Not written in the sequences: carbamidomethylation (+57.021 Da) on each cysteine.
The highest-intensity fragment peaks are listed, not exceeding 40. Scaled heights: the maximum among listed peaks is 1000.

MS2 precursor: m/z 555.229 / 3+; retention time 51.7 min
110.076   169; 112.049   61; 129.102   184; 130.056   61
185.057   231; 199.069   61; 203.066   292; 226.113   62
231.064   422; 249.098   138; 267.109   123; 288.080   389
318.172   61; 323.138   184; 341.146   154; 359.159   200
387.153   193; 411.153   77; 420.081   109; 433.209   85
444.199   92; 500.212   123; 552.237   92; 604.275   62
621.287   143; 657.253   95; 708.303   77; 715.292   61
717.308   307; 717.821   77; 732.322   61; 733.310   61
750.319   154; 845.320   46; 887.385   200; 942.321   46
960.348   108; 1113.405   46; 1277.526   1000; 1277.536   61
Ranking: {"DDGVSSSEHETSDNGK": "99%"}
PTMs: none | Molecular formula: C63H98N20O33 | Matched intensity: 71% | Precursor neutral mass: 1662.665 Da | Order not shown by the fragments: S7-E8, T11-S12, N14-K16
Explained peaks:
ion	m/z
y(1)-H2O	129.102
a(2)	203.066
b(2)	231.064
int. EH-H2O	249.098
int. EH	267.109
b(3)	288.080
y(3)	318.172
a(4)	359.159
b(4)	387.153
y(4)	433.209
y(8)++	444.199
y(9)-NH3++	500.212
y(10)++	552.237
y(6)	621.287
y(14)-H2O++	708.303
y(14)++	717.308
y(7)-H2O	732.322
y(7)-NH3	733.310
y(7)	750.319
y(8)	887.385
y(12)	1277.526

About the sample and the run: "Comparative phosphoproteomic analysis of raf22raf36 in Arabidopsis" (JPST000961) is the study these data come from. The sample was prepared from Arabidopsis thaliana. Phosphopeptide-enriched protein digests from Arabidopsis plants analysed by LC-MS/MS on a TripleTOF 5600. enzyme=trypsin. Analysis was carried out on TripleTOF 5600.